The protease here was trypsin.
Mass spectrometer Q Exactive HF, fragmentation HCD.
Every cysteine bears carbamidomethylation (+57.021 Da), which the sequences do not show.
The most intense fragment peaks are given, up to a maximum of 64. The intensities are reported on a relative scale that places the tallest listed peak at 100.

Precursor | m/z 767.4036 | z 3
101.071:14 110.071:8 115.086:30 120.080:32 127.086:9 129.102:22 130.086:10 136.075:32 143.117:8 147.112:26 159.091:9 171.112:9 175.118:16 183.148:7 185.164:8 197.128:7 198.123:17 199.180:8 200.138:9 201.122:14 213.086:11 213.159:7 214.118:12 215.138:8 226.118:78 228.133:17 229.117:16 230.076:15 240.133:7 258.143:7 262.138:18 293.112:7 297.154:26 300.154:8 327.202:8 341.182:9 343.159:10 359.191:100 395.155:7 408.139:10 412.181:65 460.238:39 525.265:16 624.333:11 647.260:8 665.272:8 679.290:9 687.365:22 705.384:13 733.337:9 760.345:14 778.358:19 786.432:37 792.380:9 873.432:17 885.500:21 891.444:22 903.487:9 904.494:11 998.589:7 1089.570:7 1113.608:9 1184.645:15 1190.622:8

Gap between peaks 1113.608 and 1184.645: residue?
A gap of 71.037 fits alanine (A), residue mass 71.037.

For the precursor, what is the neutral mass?
By the relation M = (m/z − 1.00728) × 3, M is 2299.189 Da.

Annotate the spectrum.
147.11 [y1] | 262.14 [y2] | 359.19 [y3] | 460.24 [y4] | 687.37 [y6] | 786.43 [y7] | 885.50 [y8] | 998.59 [y9] | 1113.61 [y10] | 1184.65 [y11] | 705.38 [y13++] | 258.14 [b3] | 665.27 [b6] | 778.36 [b7] | 891.44 [b8] | 130.09 [y1-NH3] | 341.18 [y3-H2O] | 240.13 [b3-H2O] | 647.26 [b6-H2O] | 760.35 [b7-H2O] | 873.43 [b8-H2O] | 129.10 [a2] | 185.16 [int. LV-CO] | 197.13 [int. LT-H2O] | 198.12 [int. PQ-CO] | 200.14 [int. NL-CO] | 201.12 [int. DL-CO] | 213.09 [int. PD] | 213.16 [int. LV] | 214.12 [int. VN] | 215.14 [int. LT] | 226.12 [int. PQ] | 228.13 [int. NL] | 229.12 [int. DL] | 293.11 [int. YE] | 297.15 [int. PQA] | 300.15 [int. ADL] | 327.20 [int. VNL] | 408.14 [int. YED] | 412.18 [int. PQAD] | 525.27 [int. PQADL] | 624.33 [int. PQADLV] | 101.07 [immonium Q] | 136.08 [immonium Y]

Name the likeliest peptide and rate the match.
VGTYEDLIPQADLVVNLTPDK, probability 99%

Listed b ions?
b3, b6, b7 and b8.

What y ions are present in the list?
y1, y2, y3, y4, y6, y7, y8, y9, y10, y11 and y13.

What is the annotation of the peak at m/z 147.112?
That's y1 at m/z 147.112, in other words the last residue (K), charge 1+.